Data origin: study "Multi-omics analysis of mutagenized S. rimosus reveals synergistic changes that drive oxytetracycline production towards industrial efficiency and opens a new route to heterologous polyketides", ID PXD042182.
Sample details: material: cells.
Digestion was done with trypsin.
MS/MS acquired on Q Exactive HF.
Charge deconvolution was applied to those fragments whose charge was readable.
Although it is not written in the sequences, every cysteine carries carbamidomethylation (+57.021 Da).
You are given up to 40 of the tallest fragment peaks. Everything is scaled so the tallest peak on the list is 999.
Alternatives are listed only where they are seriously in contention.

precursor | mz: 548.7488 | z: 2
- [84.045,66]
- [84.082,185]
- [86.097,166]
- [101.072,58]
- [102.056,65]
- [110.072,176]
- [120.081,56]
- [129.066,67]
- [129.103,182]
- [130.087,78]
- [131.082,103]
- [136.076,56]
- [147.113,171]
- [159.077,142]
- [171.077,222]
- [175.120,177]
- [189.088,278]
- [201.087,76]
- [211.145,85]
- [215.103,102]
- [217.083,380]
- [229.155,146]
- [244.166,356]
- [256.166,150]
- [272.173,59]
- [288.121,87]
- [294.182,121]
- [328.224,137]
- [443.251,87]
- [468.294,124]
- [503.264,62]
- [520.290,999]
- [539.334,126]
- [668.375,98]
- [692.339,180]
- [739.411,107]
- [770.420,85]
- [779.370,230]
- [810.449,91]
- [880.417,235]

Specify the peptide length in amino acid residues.
The peptide is 10 residues long.

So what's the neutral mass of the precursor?
By the relation M = (m/z − 1.00728) × 2, M is 1095.483 Da.

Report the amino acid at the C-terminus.
R, that is, arginine.

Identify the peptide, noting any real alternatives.
TDTSGDPTFR, 99%

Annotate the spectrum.
120.08 -> imm. F; 175.12 -> y1; 189.09 -> a2; 217.08 -> b2; 503.26 -> y4-NH3; 520.29 -> y4; 692.34 -> y6; 779.37 -> y7; 880.42 -> y8

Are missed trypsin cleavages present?
The peptide contains none.